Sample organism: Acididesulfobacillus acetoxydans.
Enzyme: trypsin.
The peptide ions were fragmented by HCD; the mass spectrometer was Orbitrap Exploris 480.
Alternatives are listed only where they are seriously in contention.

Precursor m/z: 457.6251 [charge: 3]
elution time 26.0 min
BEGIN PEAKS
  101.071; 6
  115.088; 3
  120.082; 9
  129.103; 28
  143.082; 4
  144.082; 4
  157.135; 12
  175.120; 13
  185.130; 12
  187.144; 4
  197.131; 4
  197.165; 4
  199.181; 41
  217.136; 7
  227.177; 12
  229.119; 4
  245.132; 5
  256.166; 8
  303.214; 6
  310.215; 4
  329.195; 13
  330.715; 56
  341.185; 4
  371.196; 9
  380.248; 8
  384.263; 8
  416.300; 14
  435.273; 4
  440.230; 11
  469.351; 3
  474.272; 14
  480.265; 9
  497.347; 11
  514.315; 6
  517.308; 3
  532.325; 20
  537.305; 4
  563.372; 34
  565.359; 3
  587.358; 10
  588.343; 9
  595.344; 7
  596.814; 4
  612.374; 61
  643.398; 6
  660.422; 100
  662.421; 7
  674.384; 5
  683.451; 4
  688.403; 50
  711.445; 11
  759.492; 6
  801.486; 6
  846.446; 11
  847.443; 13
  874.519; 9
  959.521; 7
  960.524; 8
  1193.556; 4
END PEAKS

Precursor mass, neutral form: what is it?
Applying (m/z − 1.00728) × 3 yields 1369.853 Da.

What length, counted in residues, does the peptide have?
Length: 12 residues.

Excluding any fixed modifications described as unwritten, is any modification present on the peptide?
No modifications to list.

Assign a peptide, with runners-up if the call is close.
* KLAAIDVPFLRK (confidence 0.99)

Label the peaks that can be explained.
mz,ion
303.214,y2
416.300,y3
563.372,y4
660.422,y5
330.715,y5++
759.492,y6
380.248,y6++
874.519,y7
384.263,b4
497.347,b5
612.374,b6
711.445,b7
129.103,y1-H2O
643.398,y5-NH3
595.344,b6-NH3
469.351,a5
683.451,a7
115.088,internal AA-CO
143.082,internal AA
157.135,internal LA-CO
185.130,internal LA
197.131,internal VP
217.136,internal PF-CO
229.119,internal ID
245.132,internal PF
256.166,internal LAA
371.196,internal AAID
514.315,internal PFLR
120.082,Imm-F
Probably co-isolated: LITLGLER/2 at m/z 457.79, with y1 175.120, b2 227.177, y4 474.272, y5 587.358, y6 688.403, y7 801.486